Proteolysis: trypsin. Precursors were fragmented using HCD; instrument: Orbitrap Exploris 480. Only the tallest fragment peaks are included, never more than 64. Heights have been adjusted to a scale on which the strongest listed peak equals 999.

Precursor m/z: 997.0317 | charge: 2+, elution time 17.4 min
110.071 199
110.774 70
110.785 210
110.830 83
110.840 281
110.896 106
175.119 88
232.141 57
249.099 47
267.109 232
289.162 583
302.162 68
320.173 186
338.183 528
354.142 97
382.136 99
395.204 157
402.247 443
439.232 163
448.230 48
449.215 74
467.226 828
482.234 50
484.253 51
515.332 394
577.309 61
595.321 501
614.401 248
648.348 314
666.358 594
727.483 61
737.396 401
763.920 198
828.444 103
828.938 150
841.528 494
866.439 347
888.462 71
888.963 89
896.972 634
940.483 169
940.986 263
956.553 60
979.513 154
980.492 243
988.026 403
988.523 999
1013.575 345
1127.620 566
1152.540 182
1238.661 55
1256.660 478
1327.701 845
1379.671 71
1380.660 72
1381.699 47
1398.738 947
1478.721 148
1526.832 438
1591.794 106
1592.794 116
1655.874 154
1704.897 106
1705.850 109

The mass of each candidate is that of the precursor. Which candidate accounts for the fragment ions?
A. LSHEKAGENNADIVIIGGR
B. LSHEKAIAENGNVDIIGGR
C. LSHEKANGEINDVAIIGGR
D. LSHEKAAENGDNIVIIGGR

LSHEKAAENGDNIVIIGGR (D). The counts of b and y ions that match are 23 for A, 21 for B, 20 for C and 29 for D.

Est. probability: 99%
Ion assignments: {"110.071": "immonium H", "175.119": "y1", "232.141": "y2", "249.099": "int. HE-H2O", "267.109": "int. HE", "289.162": "y3", "320.173": "b3-H2O", "338.183": "b3", "354.142": "int. SHE", "395.204": "int. HEK", "402.247": "y4", "439.232": "a4", "449.215": "b4-H2O", "467.226": "b4", "482.234": "b9-NH3^2", "515.332": "y5", "577.309": "b5-H2O", "595.321": "b5", "614.401": "y6", "648.348": "b6-H2O", "666.358": "b6", "727.483": "y7", "737.396": "b7", "763.920": "y15^2", "828.444": "y16^2", "841.528": "y8", "866.439": "b8", "888.462": "y17-NH3^2", "888.963": "y17-NH3^2 isotope", "896.972": "y17^2", "940.483": "y18^2", "940.986": "y18^2 isotope", "956.553": "y9", "988.026": "prec-H2O^2", "988.523": "prec-NH3^2", "1013.575": "y10", "1127.620": "y11", "1152.540": "b11", "1238.661": "y12-H2O", "1256.660": "y12", "1327.701": "y13", "1381.699": "y14-NH3", "1398.738": "y14", "1478.721": "b14", "1526.832": "y15", "1655.874": "y16", "1704.897": "b16"}